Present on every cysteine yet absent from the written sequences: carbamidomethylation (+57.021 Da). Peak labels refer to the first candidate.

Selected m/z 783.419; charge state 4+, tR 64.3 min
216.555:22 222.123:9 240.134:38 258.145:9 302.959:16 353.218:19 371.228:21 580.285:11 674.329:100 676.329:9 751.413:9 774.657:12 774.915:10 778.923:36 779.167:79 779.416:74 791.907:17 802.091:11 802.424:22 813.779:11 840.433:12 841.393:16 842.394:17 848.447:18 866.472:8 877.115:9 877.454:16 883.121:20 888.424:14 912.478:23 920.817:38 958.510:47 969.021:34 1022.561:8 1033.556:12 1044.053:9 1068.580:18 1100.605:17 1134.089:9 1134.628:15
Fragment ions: y5 (674.329), y7 (888.424), y13^2 (791.907), y14^2 (848.447), y15^2 (912.478), y16^2 (969.021), y18^2 (1068.580), y20^3 (802.091), y21^3 (840.433), y22^3 (883.121), y23^3 (920.817), y24^3 (958.510), b2 (258.145), b3 (371.228), b2-H2O (240.134), b3-H2O (353.218), precursor-H2O^4 (778.923), precursor-NH3^4 (779.167), precursor-NH3^4 iso1 (779.416), y20^3 iso1 (802.424)
Putative peptide: EKLIQDHMAKLQLNLRPVDVDPECLR (0.99)
Modified residues: only the fixed ones
Chemical formula: C135H228N40O41S2
Matched intensity: 73%
Bonds covered: 12 of 25
Protein match: Histone acetyltransferase KAT6A (KAT6A, Q92794)

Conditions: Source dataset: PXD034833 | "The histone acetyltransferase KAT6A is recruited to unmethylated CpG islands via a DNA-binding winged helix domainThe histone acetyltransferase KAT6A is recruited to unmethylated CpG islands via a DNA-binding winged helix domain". The sample comes from Homo sapiens. The sample: strain: HEK293; material: cells; extract: FLAG immunoprecipitation. The protease used was trypsin. Tandem mass spectra were obtained on Q Exactive HF by means of HCD fragmentation.